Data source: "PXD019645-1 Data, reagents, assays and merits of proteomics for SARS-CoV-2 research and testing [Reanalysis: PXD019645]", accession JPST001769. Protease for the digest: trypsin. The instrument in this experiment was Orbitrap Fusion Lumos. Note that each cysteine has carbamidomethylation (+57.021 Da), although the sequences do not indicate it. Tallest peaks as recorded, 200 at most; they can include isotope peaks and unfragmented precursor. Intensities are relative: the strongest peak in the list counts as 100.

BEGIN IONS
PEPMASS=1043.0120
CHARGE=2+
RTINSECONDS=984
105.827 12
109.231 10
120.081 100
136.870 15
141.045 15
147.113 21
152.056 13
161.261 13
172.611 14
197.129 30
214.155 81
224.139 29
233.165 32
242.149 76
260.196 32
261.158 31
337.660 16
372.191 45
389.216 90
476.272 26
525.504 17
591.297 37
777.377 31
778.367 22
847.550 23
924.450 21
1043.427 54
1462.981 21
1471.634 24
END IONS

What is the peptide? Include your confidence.
QLFLIDNSTEFWDTDIK
Certainty: high, 99%

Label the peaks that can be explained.
120.081 Imm-F; 147.113 y1; 214.155 a2; 224.139 b2-H2O; 233.165 int LF-CO; 242.149 b2; 260.196 y2; 261.158 int LF; 372.191 b3-NH3; 389.216 b3; 476.272 y4; 591.297 y5; 777.377 y6; 924.450 y7

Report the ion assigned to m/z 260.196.
For m/z 260.196, the assignment is y2: the last 2 residues (IK), charge 1+.

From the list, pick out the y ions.
y1, y2, y4, y5, y6 and y7.